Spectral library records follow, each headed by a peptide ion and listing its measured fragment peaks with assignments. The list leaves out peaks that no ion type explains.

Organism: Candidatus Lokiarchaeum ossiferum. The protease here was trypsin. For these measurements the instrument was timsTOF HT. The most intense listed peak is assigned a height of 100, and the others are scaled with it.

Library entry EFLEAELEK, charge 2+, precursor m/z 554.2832
249.124 14 <a2> / 276.153 6 <y2> / 372.189 6 <b3-18> / 389.246 13 <y3> / 501.239 4 <b4-18>
518.282 17 <y4> / 589.321 81 <y5> / 700.346 17 <y6-18> / 701.339 5 <y6-17> / 718.364 100 <y6>
831.447 75 <y7>
Reliability: 0.99

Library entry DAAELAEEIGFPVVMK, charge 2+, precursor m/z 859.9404
278.149 17 <y2> / 314.171 10 <internal-AEL> / 377.228 11 <y3> / 387.150 27 <b4> / 500.233 34 <b5>
571.269 33 <b6> / 573.340 57 <y5> / 700.315 33 <b7> / 720.410 23 <y6> / 777.433 100 <y7>
811.345 5 <b8-18> / 829.353 50 <b8> / 890.518 33 <y8> / 942.433 14 <b9> / 999.467 7 <b10>
1019.553 13 <y9> / 1146.535 4 <b11> / 1148.601 34 <y10> / 1219.638 38 <y11>
Reliability: 0.99